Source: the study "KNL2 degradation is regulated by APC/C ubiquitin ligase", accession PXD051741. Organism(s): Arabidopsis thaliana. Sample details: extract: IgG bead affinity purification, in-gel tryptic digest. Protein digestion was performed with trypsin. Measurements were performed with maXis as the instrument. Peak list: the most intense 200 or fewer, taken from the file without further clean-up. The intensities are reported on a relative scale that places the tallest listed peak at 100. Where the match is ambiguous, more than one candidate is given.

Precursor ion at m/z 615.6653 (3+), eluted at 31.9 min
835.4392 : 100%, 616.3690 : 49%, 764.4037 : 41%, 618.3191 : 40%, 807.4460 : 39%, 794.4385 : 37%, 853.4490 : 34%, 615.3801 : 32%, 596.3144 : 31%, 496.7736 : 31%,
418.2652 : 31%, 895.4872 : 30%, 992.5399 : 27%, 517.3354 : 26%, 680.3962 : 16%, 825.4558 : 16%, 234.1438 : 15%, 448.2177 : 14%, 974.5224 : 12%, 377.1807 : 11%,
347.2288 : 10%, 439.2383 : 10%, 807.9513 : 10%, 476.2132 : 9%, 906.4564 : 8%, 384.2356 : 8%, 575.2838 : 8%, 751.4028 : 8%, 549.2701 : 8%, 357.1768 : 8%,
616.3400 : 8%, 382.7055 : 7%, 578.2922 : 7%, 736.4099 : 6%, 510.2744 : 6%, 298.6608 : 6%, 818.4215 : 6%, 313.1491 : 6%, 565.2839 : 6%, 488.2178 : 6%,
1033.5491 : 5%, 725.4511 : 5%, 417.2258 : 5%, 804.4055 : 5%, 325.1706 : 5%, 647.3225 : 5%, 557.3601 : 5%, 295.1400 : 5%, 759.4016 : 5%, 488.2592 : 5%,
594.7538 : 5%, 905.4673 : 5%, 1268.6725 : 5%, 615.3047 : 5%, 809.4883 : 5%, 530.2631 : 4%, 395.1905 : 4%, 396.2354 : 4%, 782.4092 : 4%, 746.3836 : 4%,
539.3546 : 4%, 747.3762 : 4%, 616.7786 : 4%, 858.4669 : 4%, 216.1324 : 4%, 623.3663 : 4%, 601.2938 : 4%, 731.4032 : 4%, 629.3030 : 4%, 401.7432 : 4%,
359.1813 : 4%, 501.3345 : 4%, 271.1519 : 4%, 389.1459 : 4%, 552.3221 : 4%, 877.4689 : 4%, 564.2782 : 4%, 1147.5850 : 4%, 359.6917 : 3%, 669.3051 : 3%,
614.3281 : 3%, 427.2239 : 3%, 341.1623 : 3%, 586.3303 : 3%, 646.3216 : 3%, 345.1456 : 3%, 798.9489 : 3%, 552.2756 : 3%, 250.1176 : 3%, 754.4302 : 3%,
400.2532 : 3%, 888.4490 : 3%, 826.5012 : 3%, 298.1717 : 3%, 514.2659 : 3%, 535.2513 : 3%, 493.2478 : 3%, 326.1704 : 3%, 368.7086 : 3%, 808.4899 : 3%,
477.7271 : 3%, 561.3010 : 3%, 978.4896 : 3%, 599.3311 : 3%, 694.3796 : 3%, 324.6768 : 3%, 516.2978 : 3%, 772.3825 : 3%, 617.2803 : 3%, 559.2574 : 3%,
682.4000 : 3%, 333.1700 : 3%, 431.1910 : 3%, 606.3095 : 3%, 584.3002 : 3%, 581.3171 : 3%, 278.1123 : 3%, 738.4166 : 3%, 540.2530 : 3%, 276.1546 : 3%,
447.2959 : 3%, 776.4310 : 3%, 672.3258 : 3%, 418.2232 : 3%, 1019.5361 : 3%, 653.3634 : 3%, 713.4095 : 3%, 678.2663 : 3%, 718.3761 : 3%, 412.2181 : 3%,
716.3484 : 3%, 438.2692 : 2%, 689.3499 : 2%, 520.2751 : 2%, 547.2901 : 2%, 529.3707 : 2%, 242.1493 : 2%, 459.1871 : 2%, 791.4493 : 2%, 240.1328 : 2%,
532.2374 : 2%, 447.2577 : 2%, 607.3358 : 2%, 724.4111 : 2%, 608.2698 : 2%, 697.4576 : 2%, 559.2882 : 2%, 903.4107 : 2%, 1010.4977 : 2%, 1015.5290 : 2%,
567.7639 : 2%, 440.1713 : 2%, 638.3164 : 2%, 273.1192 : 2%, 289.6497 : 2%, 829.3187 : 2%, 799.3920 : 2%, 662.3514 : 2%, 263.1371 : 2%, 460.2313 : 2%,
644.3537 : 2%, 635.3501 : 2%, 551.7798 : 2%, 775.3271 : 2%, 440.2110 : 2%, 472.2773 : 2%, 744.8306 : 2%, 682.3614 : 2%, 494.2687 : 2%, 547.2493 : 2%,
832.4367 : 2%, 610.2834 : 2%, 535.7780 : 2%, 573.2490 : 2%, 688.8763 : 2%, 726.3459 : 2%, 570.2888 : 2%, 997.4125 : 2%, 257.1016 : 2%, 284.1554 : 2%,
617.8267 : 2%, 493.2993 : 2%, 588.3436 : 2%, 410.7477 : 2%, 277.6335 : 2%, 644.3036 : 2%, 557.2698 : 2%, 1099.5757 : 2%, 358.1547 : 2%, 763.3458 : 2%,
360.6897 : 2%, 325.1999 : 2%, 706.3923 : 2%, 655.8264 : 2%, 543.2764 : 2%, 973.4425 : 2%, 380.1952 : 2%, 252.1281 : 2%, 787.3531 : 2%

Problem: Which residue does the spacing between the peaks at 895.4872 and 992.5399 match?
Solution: The separation is 97.0527, consistent with proline (P) at residue mass 97.0528.

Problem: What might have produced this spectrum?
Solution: ETLNRPAAPTNYVAISK
Est. probability: 99%

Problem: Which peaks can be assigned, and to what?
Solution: 216.1324 is y2-H2O, 234.1438 is y2, 240.1328 is int PAA, 250.1176 is int NY-CO, 263.1371 is int YV, 271.1519 is int NR, 278.1123 is int NY, 295.1400 is int PTN-H2O, 298.6608 is b5-H2O(2+), 313.1491 is int PTN, 325.1999 is int RPA, 347.2288 is y3, 377.1807 is int NYV, 382.7055 is b7-H2O(2+), 384.2356 is int LNR, 396.2354 is int RPAA, 400.2532 is y4-H2O, 418.2232 is b8-H2O(2+), 418.2652 is y4, 427.2239 is b8(2+), 439.2383 is y8-H2O(2+), 440.2110 is b4-H2O, 447.2577 is int YVAI, 448.2177 is int NYVA, 476.2132 is int PTNY, 488.2592 is y9-NH3(2+), 496.7736 is y9(2+), 517.3354 is y5, 552.2756 is int PAAPTN, 575.2838 is int PTNYV, 596.3144 is b5-H2O, 607.3358 is y12-H2O(2+), 646.3216 is int PTNYVA, 655.8264 is b12-H2O(2+), 680.3962 is y6, 694.3796 is y13(2+), 751.4028 is y14(2+), 764.4037 is b7-H2O, 776.4310 is y7-H2O, 782.4092 is b7, 794.4385 is y7, 798.9489 is y15-H2O(2+), 825.4558 is a8, 835.4392 is b8-H2O, 853.4490 is b8, 858.4669 is y16(2+), 877.4689 is y8-H2O, 895.4872 is y8, 974.5224 is y9-H2O, 992.5399 is y9, 1033.5491 is b10-H2O, 1147.5850 is b11-H2O

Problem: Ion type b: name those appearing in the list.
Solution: b7 and b8.